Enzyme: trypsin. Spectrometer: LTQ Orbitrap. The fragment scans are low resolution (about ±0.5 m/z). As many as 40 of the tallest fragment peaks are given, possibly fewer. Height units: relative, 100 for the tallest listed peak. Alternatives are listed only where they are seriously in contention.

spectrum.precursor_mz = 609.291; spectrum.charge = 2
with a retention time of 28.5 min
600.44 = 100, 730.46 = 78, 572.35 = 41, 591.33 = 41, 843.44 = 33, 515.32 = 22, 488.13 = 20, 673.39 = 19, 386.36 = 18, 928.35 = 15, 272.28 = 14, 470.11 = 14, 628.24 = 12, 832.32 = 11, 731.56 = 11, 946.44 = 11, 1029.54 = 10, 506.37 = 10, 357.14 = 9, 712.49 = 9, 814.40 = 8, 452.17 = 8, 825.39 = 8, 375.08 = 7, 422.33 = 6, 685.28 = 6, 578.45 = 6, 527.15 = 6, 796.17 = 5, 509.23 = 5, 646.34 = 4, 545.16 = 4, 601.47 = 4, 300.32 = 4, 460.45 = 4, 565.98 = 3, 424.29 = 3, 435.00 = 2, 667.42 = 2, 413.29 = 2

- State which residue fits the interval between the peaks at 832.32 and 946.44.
  Subtraction gives 114.12, which matches the residue mass of asparagine (N) (114.04).

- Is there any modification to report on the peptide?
  The answer is no.

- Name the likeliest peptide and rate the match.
  STGELGTGENPR (confidence 0.99)

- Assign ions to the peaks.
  {"parent-H2O++": 600.44, "y7": 730.46, "y5": 572.35, "y8": 843.44, "y4": 515.32, "y6": 673.39, "y3": 386.36, "y2": 272.28, "b7-H2O": 628.24, "b9": 832.32, "y7 isotope": 731.56, "b10": 946.44, "y10": 1029.54, "y10-H2O++": 506.37, "b4-H2O": 357.14, "b9-H2O": 814.40, "y8-H2O": 825.39, "b4": 375.08, "y8++": 422.33, "b8-H2O": 685.28, "b6-H2O": 527.15, "b7": 646.34, "b6": 545.16, "y11++": 565.98, "y8-H2O++": 413.29}

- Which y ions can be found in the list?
  y2, y3, y4, y5, y6, y7, y8, y10 and y11.

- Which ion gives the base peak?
  The ion observed at m/z 600.44 is parent-H2O++. It represents the whole peptide after loss of water.